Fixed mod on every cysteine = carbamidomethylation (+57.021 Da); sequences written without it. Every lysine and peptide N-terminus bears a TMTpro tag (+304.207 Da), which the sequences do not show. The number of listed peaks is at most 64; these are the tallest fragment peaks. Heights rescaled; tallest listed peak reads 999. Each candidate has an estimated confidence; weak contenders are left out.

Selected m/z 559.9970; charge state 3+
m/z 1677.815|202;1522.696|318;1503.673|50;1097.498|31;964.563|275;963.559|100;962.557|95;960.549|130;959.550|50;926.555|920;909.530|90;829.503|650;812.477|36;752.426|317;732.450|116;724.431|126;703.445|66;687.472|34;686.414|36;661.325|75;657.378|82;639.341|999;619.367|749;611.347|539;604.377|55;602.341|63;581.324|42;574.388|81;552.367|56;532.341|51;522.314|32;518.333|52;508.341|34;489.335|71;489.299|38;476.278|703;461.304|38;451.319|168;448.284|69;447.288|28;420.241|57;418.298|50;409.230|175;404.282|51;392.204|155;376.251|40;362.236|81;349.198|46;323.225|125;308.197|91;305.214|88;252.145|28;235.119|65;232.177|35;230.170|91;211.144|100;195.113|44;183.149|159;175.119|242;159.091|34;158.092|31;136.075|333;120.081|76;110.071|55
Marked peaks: 175.119 y1 +R | 409.230 y3 +PH | 522.314 y4 +L | 619.367 y5 +P | 732.450 y6 +L | 829.503 y7 +P | 926.555 y8 +P | 362.236 b1 +G | 476.278 b2 +N | 639.341 b3 +Y | 752.426 b4 +L | 158.092 y1-NH3 | 392.204 y3-NH3 | 602.341 y5-NH3 | 812.477 y7-NH3 | 909.530 y8-NH3 | 448.284 a2 | 611.347 a3 | 724.431 a4 | 183.149 internal LP-CO | 195.113 internal PP | 211.144 internal LP | 235.119 internal PH | 308.197 internal LPP | 518.333 internal PPLPL | 110.071 immonium H | 136.075 immonium Y | 305.214 whole tag
Suggested sequence: GNYLPPLPLPHR
P(correct): 0.99
PTMs: only the fixed ones
Molecular formula: C73[13C]7H125N19[15N]2O18
Calculated mass: 1676.9687 Da
Precursor error: +0.3 ppm
Intensity explained: 71%
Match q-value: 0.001
Protein match: Large ribosomal subunit protein bL17m (Mrpl17, Q9D8P4)
Location: 128-139
Observed mass: 1676.969 Da

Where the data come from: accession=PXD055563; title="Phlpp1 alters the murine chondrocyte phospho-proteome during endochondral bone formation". Source organism: Mus musculus. Experimental condition: material: chondrocytes; extract: total protein (unenriched); fraction: 03. Digestion enzyme: trypsin. Acquisition was done on Orbitrap Fusion Lumos.